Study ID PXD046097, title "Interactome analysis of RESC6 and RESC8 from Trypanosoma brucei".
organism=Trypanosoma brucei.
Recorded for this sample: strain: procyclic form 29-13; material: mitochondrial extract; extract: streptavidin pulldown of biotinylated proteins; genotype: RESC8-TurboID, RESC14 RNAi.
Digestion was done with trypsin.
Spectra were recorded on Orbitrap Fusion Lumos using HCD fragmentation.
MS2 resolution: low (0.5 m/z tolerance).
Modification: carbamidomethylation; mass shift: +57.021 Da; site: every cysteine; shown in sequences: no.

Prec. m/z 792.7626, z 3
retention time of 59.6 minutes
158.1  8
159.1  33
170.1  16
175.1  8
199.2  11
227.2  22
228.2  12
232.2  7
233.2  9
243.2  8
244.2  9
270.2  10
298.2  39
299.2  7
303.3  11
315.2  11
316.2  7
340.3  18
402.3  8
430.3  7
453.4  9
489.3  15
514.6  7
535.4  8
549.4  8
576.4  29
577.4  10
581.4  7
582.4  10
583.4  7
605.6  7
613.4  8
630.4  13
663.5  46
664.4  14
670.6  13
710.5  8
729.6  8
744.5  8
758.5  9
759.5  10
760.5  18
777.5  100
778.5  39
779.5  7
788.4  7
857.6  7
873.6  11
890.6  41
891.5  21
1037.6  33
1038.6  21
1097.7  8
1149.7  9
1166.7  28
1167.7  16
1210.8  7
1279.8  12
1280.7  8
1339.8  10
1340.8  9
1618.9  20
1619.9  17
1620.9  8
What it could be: {"WKDTVKPEILEFLNSSSVAGR": "confident"}
Modifications: none; Theoretical neutral mass: 2375.2485 Da; Share of listed intensity explained: 72%; Cleavages seen: 15 of 20; Source protein: Dynamin-type G domain-containing protein (Tb07.22O10.400, Q57XN3); Protein's organism: Trypanosoma brucei; Measured neutral mass: 2375.266 Da; Stretches of unproven order: W1-K2, T4-V5, P7-I9, S17-V18
Marked peaks: b(2)^2 or y(1)-NH3 = 158.1, imm(W) = 159.1, y(1) = 175.1, y(2) = 232.2, b(2)-NH3 = 298.2, y(3) = 303.3, b(2) = 315.2, b(3) = 430.3, y(5) = 489.3, b(9)^2 = 549.4, y(6) = 576.4, y(6) iso1 = 577.4, b(5)-NH3 = 613.4, b(5) = 630.4, y(7) = 663.5, y(7) iso1 = 664.4, b(11)^2 = 670.6, b(6) = 758.5, y(8)-H2O = 759.5, y(8)-NH3 = 760.5, y(8) = 777.5, y(8) iso1 = 778.5, b(14)^2 = 857.6, y(9) = 890.6, y(9) iso1 = 891.5, y(10) or b(18)^2 = 1037.6, b(9) = 1097.7, y(11)-NH3 = 1149.7, y(11) = 1166.7, y(11) iso1 = 1167.7, b(10) = 1210.8, y(12) = 1279.8, y(12) iso1 = 1280.7, b(11) = 1339.8, b(11) iso1 = 1340.8, y(15) = 1618.9, y(15) iso1 = 1619.9